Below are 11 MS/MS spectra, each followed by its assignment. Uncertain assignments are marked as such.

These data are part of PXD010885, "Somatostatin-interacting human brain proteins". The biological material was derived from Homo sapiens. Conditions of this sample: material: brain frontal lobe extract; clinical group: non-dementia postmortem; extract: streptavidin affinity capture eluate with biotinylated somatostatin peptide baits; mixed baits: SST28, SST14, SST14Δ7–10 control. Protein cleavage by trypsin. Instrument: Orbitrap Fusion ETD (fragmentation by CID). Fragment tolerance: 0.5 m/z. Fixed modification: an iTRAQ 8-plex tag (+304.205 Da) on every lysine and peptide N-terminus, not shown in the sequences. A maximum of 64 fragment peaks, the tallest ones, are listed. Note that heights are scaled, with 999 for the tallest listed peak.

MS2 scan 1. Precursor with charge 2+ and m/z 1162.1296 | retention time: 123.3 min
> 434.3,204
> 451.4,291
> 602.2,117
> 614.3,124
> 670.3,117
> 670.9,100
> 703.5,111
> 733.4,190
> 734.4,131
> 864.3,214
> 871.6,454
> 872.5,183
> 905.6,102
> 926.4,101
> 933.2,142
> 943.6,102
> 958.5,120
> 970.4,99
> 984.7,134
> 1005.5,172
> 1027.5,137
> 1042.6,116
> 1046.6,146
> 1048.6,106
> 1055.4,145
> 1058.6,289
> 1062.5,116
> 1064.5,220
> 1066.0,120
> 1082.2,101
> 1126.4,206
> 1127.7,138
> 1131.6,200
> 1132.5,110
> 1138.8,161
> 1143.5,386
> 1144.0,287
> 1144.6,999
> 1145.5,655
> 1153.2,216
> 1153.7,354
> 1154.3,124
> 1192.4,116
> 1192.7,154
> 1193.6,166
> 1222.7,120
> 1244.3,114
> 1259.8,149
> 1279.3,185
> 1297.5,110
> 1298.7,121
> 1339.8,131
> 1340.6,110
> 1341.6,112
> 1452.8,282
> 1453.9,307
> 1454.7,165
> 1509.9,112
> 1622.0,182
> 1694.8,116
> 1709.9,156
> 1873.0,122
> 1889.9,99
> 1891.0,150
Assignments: 451.4 = y1, 614.3 = y2, 871.6 = y5, 984.7 = y6, 1131.6 = y7, 1259.8 = y8, 1889.9 = y15, 434.3 = b1, 733.4 = b5, 864.3 = b6, 1064.5 = b8, 1192.7 = b9, 1339.8 = b10, 1452.8 = b11, 1509.9 = b12, 1709.9 = b14, 1873.0 = b15, 1046.6 = b8-H2O, 1153.2 = p-H2O++, 872.5 = y5 isotope, 1132.5 = y7 isotope, 1340.6 = b10 isotope, 1453.9 = b11 isotope
Candidate peptides:
- EAGGNMSIQFLGTVYK | secure, 99%

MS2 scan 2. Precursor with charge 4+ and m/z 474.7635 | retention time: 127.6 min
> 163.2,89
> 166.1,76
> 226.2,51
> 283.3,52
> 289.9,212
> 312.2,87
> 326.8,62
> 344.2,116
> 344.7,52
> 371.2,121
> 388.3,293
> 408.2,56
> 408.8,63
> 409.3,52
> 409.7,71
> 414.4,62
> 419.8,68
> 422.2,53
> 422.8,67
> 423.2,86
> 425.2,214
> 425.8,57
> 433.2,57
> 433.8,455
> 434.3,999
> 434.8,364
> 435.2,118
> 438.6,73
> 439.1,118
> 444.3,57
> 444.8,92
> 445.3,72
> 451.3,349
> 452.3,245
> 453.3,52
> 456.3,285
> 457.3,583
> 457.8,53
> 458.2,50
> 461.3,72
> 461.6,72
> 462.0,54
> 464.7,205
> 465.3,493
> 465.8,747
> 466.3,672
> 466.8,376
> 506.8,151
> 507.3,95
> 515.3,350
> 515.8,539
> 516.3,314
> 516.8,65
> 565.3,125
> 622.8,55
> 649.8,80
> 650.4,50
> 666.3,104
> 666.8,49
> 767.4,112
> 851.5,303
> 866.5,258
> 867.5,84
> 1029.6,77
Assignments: 451.3 = y1, 226.2 = y1++, 622.8 = y8++, 666.3 = y9++, 767.4 = b4, 866.5 = b5, 433.8 = b5++, 1029.6 = b6, 515.3 = b6++, 649.8 = b9++, 565.3 = b2 or y7++
Candidate peptides:
- FLSDVYPDGFK | secure, 99%

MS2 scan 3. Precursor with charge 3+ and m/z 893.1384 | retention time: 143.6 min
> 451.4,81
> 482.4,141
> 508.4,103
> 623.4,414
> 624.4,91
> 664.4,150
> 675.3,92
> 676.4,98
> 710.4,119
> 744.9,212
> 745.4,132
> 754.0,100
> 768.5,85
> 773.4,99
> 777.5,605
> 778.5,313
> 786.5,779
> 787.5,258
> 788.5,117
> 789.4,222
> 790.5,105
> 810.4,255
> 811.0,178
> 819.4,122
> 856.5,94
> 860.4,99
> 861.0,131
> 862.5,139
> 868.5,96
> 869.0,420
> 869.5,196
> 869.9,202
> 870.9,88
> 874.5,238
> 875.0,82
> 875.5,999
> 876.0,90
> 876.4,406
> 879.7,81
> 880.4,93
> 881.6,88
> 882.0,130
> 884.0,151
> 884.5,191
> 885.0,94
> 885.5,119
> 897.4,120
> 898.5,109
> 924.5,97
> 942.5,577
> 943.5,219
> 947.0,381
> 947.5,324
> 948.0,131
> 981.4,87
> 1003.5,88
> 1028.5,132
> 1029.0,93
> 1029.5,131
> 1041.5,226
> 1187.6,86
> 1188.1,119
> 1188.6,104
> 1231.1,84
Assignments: 451.4 = y1, 508.4 = y2, 884.5 = y5, 1187.6 = y8, 664.4 = b3, 777.5 = b4, 819.4 = b12++, 869.0 = b13++, 897.4 = b14++, 947.0 = b15++, 1028.5 = b16++, 924.5 = y6-NH3, 778.5 = b4 isotope
Candidate peptides:
- DMIILPEMVGSM[+15.9949]VGVYNGK | uncertain, 55%
- DMIILPEM[+15.9949]VGSMVGVYNGK | outside chance, 35%
The fragments leave the site open.

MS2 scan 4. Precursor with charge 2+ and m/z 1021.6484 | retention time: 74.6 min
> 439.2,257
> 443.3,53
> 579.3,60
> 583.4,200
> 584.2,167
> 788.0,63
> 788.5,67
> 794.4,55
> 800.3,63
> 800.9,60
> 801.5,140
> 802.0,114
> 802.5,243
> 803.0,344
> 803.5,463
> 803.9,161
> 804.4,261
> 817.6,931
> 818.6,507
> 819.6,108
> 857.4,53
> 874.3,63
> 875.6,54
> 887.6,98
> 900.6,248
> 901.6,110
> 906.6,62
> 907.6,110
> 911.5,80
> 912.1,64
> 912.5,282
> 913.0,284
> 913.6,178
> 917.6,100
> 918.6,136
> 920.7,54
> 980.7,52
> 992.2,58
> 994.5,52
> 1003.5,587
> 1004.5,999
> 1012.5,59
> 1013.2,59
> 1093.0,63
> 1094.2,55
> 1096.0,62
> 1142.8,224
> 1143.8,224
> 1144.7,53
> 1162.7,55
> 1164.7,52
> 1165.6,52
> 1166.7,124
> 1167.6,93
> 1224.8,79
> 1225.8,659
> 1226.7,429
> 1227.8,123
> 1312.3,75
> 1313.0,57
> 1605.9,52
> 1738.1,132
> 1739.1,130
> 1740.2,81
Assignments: 817.6 = y4, 1142.8 = y7, 900.6 = b2, 1225.8 = b5, 980.7 = b3-NH3, 818.6 = y4 isotope, 901.6 = b2 isotope, 1226.7 = b5 isotope
Candidate peptides:
- YKPLDLRPK | probable, 85%

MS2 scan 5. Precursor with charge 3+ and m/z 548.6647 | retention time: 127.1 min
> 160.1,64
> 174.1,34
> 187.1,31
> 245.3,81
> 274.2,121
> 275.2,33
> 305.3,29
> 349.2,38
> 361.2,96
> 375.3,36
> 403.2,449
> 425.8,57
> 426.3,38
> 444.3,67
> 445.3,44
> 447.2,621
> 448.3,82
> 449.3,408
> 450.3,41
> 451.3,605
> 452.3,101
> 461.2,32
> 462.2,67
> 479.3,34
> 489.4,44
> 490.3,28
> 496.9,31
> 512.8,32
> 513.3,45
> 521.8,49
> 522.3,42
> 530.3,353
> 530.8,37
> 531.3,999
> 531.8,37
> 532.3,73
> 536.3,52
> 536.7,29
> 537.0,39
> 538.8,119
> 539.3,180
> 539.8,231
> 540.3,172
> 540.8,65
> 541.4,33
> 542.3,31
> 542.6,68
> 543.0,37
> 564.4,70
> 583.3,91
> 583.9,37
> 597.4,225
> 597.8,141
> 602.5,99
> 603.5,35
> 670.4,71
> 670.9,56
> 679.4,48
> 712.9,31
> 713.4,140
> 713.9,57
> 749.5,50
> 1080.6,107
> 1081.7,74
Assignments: 451.3 = y1, 564.4 = y2, 679.4 = y3, 521.8 = y6++, 489.4 = b2, 245.3 = b2++, 602.5 = b3, 749.5 = b4, 375.3 = b4++, 425.8 = b5++, 1080.6 = b7, 597.4 = b8++, 452.3 = y1 isotope, 603.5 = b3 isotope, 1081.7 = b7 isotope
Candidate peptides:
- LAIFTDDIK | secure, 99%

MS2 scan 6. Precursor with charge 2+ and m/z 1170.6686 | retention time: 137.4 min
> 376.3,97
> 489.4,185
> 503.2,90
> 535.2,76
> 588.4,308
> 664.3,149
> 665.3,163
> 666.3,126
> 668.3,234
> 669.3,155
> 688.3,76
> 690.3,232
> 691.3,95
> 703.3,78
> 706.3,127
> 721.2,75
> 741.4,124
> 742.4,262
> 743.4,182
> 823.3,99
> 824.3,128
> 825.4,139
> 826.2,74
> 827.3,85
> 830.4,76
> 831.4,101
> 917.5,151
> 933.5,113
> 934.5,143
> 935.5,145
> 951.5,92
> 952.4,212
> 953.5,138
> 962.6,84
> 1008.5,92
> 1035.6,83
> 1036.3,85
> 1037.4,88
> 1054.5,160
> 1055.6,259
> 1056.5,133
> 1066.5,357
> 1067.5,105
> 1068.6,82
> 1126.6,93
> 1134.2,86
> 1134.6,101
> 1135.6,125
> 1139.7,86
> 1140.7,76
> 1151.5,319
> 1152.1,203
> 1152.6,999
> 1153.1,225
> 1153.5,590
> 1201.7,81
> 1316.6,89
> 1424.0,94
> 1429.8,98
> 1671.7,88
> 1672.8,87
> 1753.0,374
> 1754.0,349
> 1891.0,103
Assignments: 830.4 = y4, 917.5 = y5, 1201.7 = y8, 1316.6 = y9, 1429.8 = y10, 1753.0 = y13, 376.3 = b1, 489.4 = b2, 588.4 = b3, 1139.7 = b8, 1424.0 = b11, 1140.7 = b8 isotope, 1754.0 = y13 isotope
Candidate peptides:
- AIVPILLDANVSTYDK | probable, 90%

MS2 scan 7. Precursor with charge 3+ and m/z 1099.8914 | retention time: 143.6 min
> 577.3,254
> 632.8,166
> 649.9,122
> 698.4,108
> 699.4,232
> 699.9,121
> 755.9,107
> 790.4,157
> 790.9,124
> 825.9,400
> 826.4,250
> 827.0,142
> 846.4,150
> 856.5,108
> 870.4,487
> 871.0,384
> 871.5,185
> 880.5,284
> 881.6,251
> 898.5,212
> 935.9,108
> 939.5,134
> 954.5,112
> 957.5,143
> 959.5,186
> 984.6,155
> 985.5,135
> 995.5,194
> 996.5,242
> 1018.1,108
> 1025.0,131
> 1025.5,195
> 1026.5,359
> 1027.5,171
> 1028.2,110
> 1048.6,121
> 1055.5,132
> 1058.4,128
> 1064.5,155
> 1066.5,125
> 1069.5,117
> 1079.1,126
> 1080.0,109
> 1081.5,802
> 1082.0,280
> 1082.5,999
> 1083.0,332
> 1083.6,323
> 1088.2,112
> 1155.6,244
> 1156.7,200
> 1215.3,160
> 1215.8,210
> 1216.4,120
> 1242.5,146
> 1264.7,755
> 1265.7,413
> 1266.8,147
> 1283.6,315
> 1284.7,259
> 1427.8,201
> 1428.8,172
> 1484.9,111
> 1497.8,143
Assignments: 1264.7 = y8, 1427.8 = y9, 1058.4 = y16++, 856.5 = b5, 957.5 = b6, 649.9 = b9++, 699.4 = b10++, 755.9 = b11++, 870.4 = b14++, 935.9 = b15++, 939.5 = b6-H2O, 825.9 = b13-H2O++, 1265.7 = y8 isotope
Candidate peptides:
- HGEEVTPEDVLSAAMYPDVFAHFK | probable, 90%

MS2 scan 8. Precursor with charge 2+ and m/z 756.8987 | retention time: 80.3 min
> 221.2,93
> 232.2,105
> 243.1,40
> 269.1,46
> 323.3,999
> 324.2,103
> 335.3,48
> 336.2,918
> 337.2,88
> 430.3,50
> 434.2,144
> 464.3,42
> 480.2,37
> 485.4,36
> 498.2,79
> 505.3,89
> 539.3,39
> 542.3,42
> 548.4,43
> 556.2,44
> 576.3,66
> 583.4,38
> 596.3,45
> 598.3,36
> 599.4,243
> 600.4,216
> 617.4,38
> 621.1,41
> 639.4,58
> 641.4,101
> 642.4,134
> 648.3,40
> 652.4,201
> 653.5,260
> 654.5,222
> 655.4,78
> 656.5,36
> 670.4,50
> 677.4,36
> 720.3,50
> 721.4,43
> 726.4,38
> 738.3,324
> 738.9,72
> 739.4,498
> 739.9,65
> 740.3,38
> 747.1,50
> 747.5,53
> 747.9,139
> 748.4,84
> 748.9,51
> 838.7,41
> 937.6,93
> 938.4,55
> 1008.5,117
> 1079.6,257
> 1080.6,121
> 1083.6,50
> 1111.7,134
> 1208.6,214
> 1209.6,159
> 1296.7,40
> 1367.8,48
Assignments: 430.3 = y4, 937.6 = y8, 1008.5 = y9, 1079.6 = y10, 434.2 = b1, 505.3 = b2, 576.3 = b3, 1083.6 = b7, 542.3 = y5-NH3, 670.4 = y6-NH3, 548.4 = a3, 747.9 = p-H2O++, 938.4 = y8 isotope, 1080.6 = y10 isotope
Candidate peptides:
- EAASYQEALAR | probable, 85%

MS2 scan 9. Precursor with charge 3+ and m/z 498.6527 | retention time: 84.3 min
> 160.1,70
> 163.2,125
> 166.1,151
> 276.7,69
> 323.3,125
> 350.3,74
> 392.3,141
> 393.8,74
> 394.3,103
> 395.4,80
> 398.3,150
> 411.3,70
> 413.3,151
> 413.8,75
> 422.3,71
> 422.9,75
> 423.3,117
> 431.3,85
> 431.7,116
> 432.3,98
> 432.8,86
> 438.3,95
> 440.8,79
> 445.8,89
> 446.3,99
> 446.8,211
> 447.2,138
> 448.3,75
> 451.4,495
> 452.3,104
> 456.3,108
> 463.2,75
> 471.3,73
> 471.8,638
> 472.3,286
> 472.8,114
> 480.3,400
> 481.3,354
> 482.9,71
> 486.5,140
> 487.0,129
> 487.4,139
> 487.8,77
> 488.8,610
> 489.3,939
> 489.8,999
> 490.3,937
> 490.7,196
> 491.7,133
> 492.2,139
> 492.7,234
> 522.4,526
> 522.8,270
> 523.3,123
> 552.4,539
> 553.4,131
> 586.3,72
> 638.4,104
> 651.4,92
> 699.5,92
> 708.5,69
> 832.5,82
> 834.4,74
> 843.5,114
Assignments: 451.4 = y1, 552.4 = y2, 276.7 = y2++, 651.4 = y3, 708.5 = y4, 398.3 = y5++, 586.3 = b3, 699.5 = b4, 350.3 = b4++, 393.8 = b5++, 843.5 = b6, 422.3 = b6++, 471.8 = b7++, 522.4 = b8++, 413.3 = b6-H2O++, 492.7 = p-H2O+++, 452.3 = y1 isotope, 553.4 = y2 isotope
Candidate peptides:
- APIISGVTK | probable, 90%

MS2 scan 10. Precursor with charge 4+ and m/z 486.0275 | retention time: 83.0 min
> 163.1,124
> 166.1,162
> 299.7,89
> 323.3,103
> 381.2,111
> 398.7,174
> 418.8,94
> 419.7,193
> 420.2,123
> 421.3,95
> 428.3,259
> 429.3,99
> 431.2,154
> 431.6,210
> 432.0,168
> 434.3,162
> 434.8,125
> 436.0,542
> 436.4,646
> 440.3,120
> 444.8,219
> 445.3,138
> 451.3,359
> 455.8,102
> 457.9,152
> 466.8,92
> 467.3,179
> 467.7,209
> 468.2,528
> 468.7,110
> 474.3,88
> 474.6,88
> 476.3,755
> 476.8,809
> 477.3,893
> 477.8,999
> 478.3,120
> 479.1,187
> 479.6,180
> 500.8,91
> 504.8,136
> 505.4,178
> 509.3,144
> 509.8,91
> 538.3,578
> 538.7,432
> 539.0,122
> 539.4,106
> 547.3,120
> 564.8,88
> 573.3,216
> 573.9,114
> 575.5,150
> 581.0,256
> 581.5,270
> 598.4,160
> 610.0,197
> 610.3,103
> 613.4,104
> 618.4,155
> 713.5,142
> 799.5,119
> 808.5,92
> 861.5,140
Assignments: 428.3 = y4, 444.8 = y8++, 509.3 = y9++, 573.3 = y10++, 505.4 = b2, 477.3 = a2, 429.3 = y4 isotope
Candidate peptides:
- LSQYQEPLHLPGVR | probable, 90%

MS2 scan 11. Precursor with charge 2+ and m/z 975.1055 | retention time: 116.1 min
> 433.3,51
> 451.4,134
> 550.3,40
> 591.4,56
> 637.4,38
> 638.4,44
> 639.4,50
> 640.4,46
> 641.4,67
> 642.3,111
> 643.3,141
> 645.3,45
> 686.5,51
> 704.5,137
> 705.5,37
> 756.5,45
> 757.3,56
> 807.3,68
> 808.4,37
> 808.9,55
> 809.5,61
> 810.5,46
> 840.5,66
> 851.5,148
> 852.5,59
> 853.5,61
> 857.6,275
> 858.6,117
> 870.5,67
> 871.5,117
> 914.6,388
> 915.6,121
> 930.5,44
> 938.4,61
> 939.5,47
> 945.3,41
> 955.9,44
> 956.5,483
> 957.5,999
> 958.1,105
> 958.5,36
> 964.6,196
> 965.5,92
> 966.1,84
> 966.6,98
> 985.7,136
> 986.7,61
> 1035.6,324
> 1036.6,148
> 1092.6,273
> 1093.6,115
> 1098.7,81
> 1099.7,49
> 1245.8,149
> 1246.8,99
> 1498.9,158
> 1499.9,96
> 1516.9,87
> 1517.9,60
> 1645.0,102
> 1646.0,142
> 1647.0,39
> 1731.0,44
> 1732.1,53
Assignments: 451.4 = y1, 550.3 = y2, 857.6 = y5, 914.6 = y6, 985.7 = y7, 1098.7 = y8, 1245.8 = y9, 1516.9 = y12, 591.4 = b3, 704.5 = b4, 851.5 = b5, 964.6 = b6, 1035.6 = b7, 1092.6 = b8, 1498.9 = b12, 840.5 = y5-NH3, 686.5 = b4-H2O, 966.1 = p-H2O++, 705.5 = b4 isotope, 852.5 = b5 isotope, 858.6 = y5 isotope, 915.6 = y6 isotope, 965.5 = b6 isotope, 986.7 = y7 isotope, 1036.6 = b7 isotope, 1093.6 = b8 isotope, 1099.7 = y8 isotope, 1246.8 = y9 isotope, 1517.9 = y12 isotope
Candidate peptides:
- QGTIFLAGPPLVK | secure, 99%